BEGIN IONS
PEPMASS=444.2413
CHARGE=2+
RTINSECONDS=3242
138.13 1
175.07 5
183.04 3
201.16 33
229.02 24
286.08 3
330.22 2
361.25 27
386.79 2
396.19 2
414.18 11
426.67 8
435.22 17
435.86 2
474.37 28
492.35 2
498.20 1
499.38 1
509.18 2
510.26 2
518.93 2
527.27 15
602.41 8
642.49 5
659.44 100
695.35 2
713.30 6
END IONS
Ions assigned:
* 175.07 = y1 +R
* 361.25 = y2 +W
* 474.37 = y3 +I
* 602.41 = y4 +Q
* 659.44 = y5 +G
* 229.02 = b2 +DL
* 286.08 = b3 +G
* 414.18 = b4 +Q
* 527.27 = b5 +I
* 713.30 = b6 +W
* 642.49 = y5-NH3
* 396.19 = b4-H2O
* 509.18 = b5-H2O
* 201.16 = a2
* 435.22 = precursor-H2O++
Interpretation: DLGQIWR - 99%
Chemical formula: C40H62N12O11
Calculated mass: 886.4661 Da
Matched intensity: 92%
Bonds covered: 5 of 6
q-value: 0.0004
Precursor neutral mass: 886.468 Da
Residues whose order the peaks leave open: D1-L2

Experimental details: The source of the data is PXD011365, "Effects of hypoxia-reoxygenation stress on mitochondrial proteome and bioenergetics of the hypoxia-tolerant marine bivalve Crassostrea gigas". organism=Magallana gigas. Recorded for this sample: material: gill mitochondria. Digestion was done with trypsin. Dissociation method: CID. Expect fragment mass errors of up to 0.5 m/z.